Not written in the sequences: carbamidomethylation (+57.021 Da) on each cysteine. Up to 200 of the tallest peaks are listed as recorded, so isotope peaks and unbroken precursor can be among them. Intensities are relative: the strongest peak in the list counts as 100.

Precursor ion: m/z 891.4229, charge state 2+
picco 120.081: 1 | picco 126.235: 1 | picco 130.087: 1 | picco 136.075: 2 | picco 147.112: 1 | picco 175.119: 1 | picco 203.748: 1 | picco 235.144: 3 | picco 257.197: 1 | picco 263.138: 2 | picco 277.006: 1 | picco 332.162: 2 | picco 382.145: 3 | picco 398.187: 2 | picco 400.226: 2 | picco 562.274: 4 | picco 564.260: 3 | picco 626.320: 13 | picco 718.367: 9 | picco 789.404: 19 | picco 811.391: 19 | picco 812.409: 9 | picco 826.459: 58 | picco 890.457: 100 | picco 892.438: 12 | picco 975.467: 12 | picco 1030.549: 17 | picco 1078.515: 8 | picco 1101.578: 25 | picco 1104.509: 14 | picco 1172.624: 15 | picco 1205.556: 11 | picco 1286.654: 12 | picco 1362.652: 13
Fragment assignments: 1104.509 (y8) | 626.320 (y5) | 975.467 (y7) | 812.409 (y6) | 235.144 (a2) | 136.075 (imm Y) | 332.162 (b3-18) | 400.226 (y3) | 263.138 (b2) | 175.119 (y1)
Best hit: YVSAGSIEYWPEPQR, probability 0.90
Monoisotopic mass: 1780.8420 Da
Precursor error: -6.1 ppm
Bonds covered: 7 of 14
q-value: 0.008
Neutral mass: 1780.831 Da

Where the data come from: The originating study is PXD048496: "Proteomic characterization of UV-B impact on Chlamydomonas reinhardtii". Sample species: Chlamydomonas reinhardtii. The study examines how UV-B exposure changes the proteome of the green alga Chlamydomonas reinhardtii, with attention to photoprotection and light-harvesting complex proteins. Cells were exposed to UV-B or kept under a UV-B-blocking filter, both under dim white light, for 16 h, in three biological replicates each. Experimental condition: material: cells, membrane-enriched pellet; treatment: UV-B; time: 16 h; medium: High Salt Medium. The digesting enzyme was trypsin. These spectra were measured on Q Exactive HF.